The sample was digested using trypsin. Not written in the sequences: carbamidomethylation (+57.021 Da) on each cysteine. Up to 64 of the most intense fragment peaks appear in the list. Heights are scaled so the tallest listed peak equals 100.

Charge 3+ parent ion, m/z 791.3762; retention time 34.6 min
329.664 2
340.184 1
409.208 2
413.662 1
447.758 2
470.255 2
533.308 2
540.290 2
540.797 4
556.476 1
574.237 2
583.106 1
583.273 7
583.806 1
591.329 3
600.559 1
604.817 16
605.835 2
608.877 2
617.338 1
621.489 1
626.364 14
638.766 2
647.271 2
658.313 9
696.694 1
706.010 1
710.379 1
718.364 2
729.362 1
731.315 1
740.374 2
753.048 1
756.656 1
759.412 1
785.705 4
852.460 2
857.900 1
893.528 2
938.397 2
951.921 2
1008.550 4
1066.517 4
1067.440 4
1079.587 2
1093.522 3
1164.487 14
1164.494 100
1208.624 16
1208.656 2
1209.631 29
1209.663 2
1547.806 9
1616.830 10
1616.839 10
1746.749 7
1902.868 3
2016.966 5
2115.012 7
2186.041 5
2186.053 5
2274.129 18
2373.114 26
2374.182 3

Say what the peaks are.
y5++ (329.664), internal PEL (340.184), b5 (470.255), b11++ (540.290), y9-NH3++ (574.237), internal PGLDAE (583.273), b12++ (604.817), b6 (626.364), y10-NH3++ (638.766), y10++ (647.271), y5 (658.313), prec-NH3+++ (785.705), b16++ (857.900), b9 (893.528), y7 (938.397), y16++ (951.921), b10 (1008.550), y9-H3PO4 (1066.517), y8 (1067.440), b11 (1079.587), y19++ (1093.522), y9 (1164.494), b12 (1208.624), b15 (1547.806), b16-H3PO4 (1616.830), y15 (1746.749), y16 (1902.868), y18 (2115.012), y19 (2186.053)

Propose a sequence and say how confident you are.
GEAVLRPGLDAEPELS(ph)PEEQR
Confidence: 99%

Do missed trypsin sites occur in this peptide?
There are none.